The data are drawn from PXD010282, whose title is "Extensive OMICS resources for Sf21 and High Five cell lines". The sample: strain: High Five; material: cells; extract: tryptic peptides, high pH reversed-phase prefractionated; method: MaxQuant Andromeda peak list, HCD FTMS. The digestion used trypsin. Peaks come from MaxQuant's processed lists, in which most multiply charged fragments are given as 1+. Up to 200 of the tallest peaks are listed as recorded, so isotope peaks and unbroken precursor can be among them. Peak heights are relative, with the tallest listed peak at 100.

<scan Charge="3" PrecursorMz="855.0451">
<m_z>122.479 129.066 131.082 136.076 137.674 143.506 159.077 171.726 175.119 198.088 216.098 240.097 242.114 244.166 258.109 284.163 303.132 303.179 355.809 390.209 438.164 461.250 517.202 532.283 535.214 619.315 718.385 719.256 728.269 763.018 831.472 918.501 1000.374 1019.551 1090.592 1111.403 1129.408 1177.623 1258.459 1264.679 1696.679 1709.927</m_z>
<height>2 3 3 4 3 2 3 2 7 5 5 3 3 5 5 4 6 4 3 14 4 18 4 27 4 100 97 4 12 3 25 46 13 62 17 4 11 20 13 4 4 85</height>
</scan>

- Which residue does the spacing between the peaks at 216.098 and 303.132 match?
  Peak-to-peak difference 87.034; matches serine (S), residue mass 87.032.

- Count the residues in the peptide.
  The peptide is 25 residues long.

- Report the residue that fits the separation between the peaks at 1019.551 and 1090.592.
  The gap equals 71.041 and corresponds to alanine (A), which has a residue mass of 71.037.

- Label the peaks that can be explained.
  175.12 y1; 303.18 y2; 390.21 y3; 461.25 y4; 532.28 y5; 619.32 y6; 718.39 y7; 831.47 y8; 918.50 y9; 1019.55 y10; 1090.59 y11; 1177.62 y12; 159.08 b2; 216.10 b3; 303.13 b4; 1000.37 b10; 1129.41 b11; 1258.46 b12; 198.09 b3-H2O; 535.21 b6-H2O; 1111.40 b11-H2O; 131.08 a2; 240.10 internal-EQ-H2O; 258.11 internal-EQ; 136.08 imm Y

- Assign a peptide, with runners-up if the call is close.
  #1 TGGSSYSDNMEEQSATSLVSAASQR (confident)

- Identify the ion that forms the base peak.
  Ion y6 is the peak at m/z 619.315: the last 6 residues (SAASQR), charge 1+.

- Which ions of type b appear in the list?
  b2, b3, b4, b10, b11 and b12.